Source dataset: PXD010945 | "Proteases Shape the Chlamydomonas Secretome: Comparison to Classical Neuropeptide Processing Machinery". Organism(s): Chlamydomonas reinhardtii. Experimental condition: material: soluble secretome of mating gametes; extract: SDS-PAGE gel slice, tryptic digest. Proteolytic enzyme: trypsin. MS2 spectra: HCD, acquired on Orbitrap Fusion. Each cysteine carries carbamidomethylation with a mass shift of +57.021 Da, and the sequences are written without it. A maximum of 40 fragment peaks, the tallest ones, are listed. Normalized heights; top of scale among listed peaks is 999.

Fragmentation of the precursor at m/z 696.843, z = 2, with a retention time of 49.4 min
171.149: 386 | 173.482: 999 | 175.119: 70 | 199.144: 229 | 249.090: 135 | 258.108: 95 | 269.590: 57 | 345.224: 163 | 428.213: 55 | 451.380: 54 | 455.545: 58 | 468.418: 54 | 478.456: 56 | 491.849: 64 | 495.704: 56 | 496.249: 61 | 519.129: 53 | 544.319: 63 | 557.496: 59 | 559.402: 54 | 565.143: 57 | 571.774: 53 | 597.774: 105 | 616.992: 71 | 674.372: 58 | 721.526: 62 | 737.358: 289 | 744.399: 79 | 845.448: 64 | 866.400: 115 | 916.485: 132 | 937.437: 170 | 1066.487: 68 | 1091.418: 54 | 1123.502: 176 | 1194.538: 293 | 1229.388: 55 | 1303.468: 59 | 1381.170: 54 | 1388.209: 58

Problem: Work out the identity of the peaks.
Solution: 175.119 = y1; 345.224 = y3; 737.358 = y7; 866.400 = y8; 937.437 = y9; 1066.487 = y10; 1123.502 = y11; 1194.538 = y12; 597.774 = y12++; 199.144 = b2; 171.149 = a2; 258.108 = internal AGE

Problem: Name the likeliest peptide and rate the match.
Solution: {"VVAGEAEGGYDGIR": "99%"}

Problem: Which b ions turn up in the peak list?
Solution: b2.

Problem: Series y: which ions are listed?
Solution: y1, y3, y7, y8, y9, y10, y11 and y12.

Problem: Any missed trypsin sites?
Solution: The peptide contains none.